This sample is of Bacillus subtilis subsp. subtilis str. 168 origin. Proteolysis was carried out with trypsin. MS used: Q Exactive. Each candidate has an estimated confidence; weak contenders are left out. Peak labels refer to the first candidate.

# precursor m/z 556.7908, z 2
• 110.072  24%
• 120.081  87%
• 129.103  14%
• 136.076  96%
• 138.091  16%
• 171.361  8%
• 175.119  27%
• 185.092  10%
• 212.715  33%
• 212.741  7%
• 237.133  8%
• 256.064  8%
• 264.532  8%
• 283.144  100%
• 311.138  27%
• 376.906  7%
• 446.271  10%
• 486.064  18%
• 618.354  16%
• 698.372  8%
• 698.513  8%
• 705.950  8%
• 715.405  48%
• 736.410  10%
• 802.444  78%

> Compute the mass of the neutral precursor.
The calculation (m/z − 1.00728) × 2 returns 1111.567 Da.

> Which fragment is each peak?
imm(F) = 120.081; imm(Y) = 136.076; y1 = 175.119; int(SP) = 185.092; a2 = 283.144; b2 = 311.138; y4 = 446.271; y6 = 618.354; y7-NH3 = 698.372; y7 = 715.405; y8 = 802.444

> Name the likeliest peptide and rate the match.
FYSPTAGTIR (0.99)

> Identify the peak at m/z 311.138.
The annotation at m/z 311.138 is b2, which stands for the first 2 residues (FY), charge 1+.

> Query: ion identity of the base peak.
Ion: a2. m/z: 283.144. Corresponds to the first 2 residues (FY), charge 1+, minus CO.

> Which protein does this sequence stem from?
Multidrug resistance ABC transporter ATP-binding/permease protein BmrA (bmrA, O06967), residues 390 to 399.